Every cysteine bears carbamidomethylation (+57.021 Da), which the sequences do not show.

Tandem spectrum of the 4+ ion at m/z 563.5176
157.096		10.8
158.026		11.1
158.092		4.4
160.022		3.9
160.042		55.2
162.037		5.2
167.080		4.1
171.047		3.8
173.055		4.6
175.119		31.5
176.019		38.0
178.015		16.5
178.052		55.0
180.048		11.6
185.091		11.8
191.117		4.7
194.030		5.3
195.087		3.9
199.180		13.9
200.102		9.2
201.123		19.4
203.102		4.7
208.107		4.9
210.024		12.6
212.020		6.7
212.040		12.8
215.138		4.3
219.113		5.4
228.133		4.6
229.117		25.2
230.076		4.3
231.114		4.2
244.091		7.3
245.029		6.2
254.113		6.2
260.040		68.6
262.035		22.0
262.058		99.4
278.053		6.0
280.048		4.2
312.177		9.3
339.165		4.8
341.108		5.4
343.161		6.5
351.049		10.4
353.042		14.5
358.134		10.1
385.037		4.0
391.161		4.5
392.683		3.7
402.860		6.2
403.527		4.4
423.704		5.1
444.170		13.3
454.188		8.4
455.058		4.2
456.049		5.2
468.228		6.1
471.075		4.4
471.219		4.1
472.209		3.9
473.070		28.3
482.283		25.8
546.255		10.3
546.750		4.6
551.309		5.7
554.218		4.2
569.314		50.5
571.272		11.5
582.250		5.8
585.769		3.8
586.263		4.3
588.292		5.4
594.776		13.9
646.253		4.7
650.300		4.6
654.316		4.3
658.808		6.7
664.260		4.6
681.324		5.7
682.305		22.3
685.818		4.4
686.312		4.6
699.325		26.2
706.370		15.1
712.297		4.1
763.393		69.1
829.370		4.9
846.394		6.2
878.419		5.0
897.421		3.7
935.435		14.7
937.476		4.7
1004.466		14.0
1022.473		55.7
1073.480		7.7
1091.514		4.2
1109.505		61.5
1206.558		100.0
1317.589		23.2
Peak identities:
157.096  PS-CO internal
158.092  y1-NH3
167.080  PS-H2O internal
173.055  GD internal
175.119  y1
185.091  PS internal
191.117  FA-CO internal
195.087  GH internal
200.102  AQ internal
201.123  a2
219.113  FA internal
228.133  LN internal
229.117  b2
230.076  ND internal
244.091  DQ internal
312.177  y2
343.161  LND internal
358.134  NDQ internal
391.161  DQF internal
402.860  y12+++
444.170  PSSGD internal
468.228  y9++
471.219  LNDQ internal
482.283  y4
546.255  y11-H2O++
551.309  y5-H2O
569.314  y5
571.272  b5
594.776  y12-H2O++
658.808  y13-H2O++
681.324  b6-H2O
682.305  b6-NH3
699.325  b6
706.370  y6
763.393  y7
829.370  b7-NH3
846.394  b7
878.419  y8
935.435  y9
1004.466  y10-H2O
1022.473  y10
1109.505  y11
1206.558  y12
1317.589  y13-NH3
Top hit: VELNDQFAQPSSGDGHSGLHR
Certainty: almost certain, 99%
Modified residues: none; Cleavages seen: 15 of 20; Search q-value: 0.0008; Protein match: Espin (Espn, Q9ET47); Residues: 494-514; Organism: Mus musculus; Measured neutral mass: 2250.041 Da; Order not shown by the fragments: V1-E2, L3-D5, A8-Q9, G18-L19

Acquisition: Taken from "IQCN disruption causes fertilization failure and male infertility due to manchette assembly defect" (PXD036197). Derived from Mus musculus. Sample details: strain: C57BL/6J; material: testis; time: 8 weeks of age; extract: calmodulin immunoprecipitation eluate. Protease for the digest: trypsin. Instrument of acquisition: Q Exactive HF. Processing: isotope clusters collapsed and converted to charge 1; other peaks left as measured.